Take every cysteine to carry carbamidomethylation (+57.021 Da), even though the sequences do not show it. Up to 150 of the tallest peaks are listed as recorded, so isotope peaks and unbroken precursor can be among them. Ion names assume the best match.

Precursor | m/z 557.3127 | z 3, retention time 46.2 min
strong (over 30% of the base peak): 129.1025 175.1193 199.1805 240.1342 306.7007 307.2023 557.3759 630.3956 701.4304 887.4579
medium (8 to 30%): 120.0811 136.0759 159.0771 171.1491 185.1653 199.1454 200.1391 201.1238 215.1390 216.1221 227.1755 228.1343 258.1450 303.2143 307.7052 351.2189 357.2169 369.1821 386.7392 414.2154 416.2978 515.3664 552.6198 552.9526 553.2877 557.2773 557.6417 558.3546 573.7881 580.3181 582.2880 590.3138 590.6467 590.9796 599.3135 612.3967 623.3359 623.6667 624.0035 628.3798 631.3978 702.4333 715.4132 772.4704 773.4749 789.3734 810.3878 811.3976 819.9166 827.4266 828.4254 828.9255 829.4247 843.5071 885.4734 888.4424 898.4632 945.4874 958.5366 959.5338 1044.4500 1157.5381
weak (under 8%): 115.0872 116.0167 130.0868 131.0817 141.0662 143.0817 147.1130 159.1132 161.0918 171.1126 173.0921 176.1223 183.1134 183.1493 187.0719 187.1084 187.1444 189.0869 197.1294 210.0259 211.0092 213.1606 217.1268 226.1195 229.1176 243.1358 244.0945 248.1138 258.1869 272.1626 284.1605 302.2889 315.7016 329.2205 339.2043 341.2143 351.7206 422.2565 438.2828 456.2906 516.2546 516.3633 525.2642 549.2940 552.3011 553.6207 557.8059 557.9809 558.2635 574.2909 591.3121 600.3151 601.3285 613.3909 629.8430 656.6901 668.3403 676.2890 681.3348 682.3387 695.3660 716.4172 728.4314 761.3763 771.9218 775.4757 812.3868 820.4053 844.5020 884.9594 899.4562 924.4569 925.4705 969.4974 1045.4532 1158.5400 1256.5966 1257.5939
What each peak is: y1 (175.1193); y1 M+1 (176.1223); y3-NH3++ (200.1391); b2-NH3 (226.1195); y4++ (258.1869); y2 (303.2143); y5++ (315.7016); b3-NH3 (339.2043); y6++ (351.2189); y6++ M+1 (351.7206); y7++ (386.7392); b7++ (414.2154); y3 (416.2978); y8++ (422.2565); y4 (515.3664); b5-NH3 (582.2880); b5 (599.3135); b5 M+1 (600.3151); y5 (630.3956); y5 M+1 (631.3978); b6-NH3 (695.3660); y6 (701.4304); y6 M+1 (702.4333); y7 (772.4704); y7 M+1 (773.4749); b7 (827.4266); b7 M+1 (828.4254); b7 M+2 (829.4247); y8 (843.5071); b8 (898.4632); y9 (958.5366); y9 M+1 (959.5338); b9 (969.4974)
Sequence: KNLNELDAAADVIKR
How sure: 99%
Calculated monoisotopic mass: 1668.9159 Da | Error: +0.2 ppm | Matched intensity: 28% | Bond coverage: 10 of 14 | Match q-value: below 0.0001 | Protein match: Uncharacterized protein (Esi_0189_0025, D7FPF1) | Location: 85-99

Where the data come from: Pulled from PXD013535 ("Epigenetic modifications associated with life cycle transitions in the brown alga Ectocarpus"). Sample origin: Ectocarpus siliculosus. Histones acid-extracted from isolated nuclei, TCA-precipitated, separated on 14% SDS-PAGE; bands excised and digested with trypsin/LysC (or chymotrypsin, ArgC, elastase); nanoLC-MS/MS on Q Exactive HF-X or TripleTOF 6600, Mascot search. Sample conditions: strain: Ec32; material: histones from isolated nuclei; extract: acid-extracted histones, SDS-PAGE gel band, protease digest. Proteolytic enzyme: trypsin. MS instrument: Q Exactive HF-X | fragmentation: HCD.